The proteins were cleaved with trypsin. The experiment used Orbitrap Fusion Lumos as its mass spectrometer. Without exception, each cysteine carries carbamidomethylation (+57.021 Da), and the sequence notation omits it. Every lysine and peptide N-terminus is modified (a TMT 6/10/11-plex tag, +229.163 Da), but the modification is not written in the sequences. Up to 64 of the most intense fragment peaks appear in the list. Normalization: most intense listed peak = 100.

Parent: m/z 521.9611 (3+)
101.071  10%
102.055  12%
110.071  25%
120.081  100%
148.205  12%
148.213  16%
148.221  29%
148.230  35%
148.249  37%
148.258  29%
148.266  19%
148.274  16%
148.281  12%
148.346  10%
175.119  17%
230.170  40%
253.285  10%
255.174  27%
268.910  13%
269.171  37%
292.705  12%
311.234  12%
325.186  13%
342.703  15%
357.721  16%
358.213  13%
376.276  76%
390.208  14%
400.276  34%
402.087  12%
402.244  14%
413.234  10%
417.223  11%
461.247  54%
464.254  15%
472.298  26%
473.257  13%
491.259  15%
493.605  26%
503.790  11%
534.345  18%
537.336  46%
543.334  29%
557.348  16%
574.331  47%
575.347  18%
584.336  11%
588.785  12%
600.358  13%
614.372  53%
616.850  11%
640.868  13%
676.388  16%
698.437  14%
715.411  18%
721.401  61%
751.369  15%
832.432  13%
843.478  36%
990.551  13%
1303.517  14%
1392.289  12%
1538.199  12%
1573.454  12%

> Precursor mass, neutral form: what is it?
1562.861 Da, the result of (m/z minus 1.00728) times 3.

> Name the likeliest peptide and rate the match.
* LEAATQFLASQR, probability 99%

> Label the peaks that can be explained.
175.119: y1
390.208: y3
461.247: y4
574.331: y5
721.401: y6
472.298: b2
543.334: b3
614.372: b4
843.478: b6
990.551: b7
832.432: y7-NH3
101.071: immonium Q
102.055: immonium E
120.081: immonium F
230.170: tag ion

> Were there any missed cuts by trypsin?
Zero.